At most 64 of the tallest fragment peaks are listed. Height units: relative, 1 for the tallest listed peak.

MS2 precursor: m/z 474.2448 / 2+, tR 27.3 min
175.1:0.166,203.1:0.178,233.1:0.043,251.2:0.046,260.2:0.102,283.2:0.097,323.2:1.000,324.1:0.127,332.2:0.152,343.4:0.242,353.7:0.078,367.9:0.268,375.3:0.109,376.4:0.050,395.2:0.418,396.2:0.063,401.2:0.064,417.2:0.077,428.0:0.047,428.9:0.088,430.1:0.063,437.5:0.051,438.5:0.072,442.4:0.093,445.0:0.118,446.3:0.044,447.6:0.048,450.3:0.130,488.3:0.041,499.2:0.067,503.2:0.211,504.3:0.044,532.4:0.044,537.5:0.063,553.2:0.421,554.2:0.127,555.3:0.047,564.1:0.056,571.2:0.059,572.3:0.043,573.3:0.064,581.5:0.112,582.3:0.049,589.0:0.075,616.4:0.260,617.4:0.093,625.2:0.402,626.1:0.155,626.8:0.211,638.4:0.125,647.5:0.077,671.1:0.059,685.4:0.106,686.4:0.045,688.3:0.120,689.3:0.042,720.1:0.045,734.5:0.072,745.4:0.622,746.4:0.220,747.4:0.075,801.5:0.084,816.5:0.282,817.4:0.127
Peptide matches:
1. MAEIQDLK	99%
Formula: C40H70N10O14S
Monoisotopic mass: 946.4794 Da
Intensity explained: 34%
Protein: THO complex subunit 5 (THOC5, Q13769)
Organism: Homo sapiens
Termini: one end was not made by the enzyme
Peak labels: 175.1 [a2], 203.1 [b2], 260.2 [y2], 332.2 [b3], 375.3 [y3], 417.2 [a4], 503.2 [y4], 504.3 [y4 iso1], 573.3 [b5], 616.4 [y5], 617.4 [y5 iso1], 688.3 [b6], 689.3 [b6 iso1], 745.4 [y6], 746.4 [y6 iso1], 801.5 [b7], 816.5 [y7], 817.4 [y7 iso1]

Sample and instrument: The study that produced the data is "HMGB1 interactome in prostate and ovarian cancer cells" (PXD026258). Species: Homo sapiens. Recorded for this sample: strain: PC-3; material: cancer cells; treatment: anti-THOC5 immunoprecipitation. The sample was digested using trypsin. MS/MS on LTQ Orbitrap Velos, fragmentation by CID. Fragment tolerance: 0.5 m/z.